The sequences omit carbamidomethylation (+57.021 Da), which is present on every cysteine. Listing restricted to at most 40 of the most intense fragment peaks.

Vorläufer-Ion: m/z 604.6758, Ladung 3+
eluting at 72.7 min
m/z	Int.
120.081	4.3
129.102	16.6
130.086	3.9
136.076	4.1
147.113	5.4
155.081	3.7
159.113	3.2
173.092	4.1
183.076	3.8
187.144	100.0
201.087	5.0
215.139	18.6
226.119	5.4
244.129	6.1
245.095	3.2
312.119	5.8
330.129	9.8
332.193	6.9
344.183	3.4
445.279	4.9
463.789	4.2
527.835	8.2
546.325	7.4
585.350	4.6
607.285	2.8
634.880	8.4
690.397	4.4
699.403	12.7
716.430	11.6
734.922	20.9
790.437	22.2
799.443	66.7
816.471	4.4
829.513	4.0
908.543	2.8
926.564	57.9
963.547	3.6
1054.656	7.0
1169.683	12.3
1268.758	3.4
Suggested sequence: TIEAEVDKPLGLTLGQK
Est. probability: 99%
Runners-up: none found
Modifications: none
Chemical formula: C80H138N20O27
Precursor mass error: +0.8 ppm
Bond coverage: 13 of 16
Organism: Pisum sativum
Precursor neutral mass: 1811.006 Da
Residues whose order the peaks leave open: T1-I2, G11-L12, G15-Q16
Matched peaks: 147.113 y(1) | 332.193 y(3) | 445.279 y(4) | 546.325 y(5) | 716.430 y(7) | 829.513 y(8) | 926.564 y(9) | 463.789 y(9)^2 | 1054.656 y(10) | 527.835 y(10)^2 | 1169.683 y(11) | 585.350 y(11)^2 | 1268.758 y(12) | 634.880 y(12)^2 | 699.403 y(13)^2 | 734.922 y(14)^2 | 799.443 y(15)^2 | 215.139 b(2) | 344.183 b(3) | 129.102 y(1)-18 | 130.086 y(1)-17 | 690.397 y(13)-18^2 | 790.437 y(15)-18^2 | 187.144 a(2) | 173.092 int EA-28 | 183.076 int EA-18 | 201.087 int EA | 244.129 int DK | 312.119 int EAE-18 | 330.129 int EAE

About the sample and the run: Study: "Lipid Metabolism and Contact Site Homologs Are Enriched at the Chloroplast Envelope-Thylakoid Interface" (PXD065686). The sample was obtained from Lathyrus oleraceus. Conditions of this sample: material: chloroplast membrane fraction; extract: sucrose gradient membrane fraction, in-gel tryptic digest. Proteins were proteolysed with trypsin. Instrument used: Orbitrap Eclipse.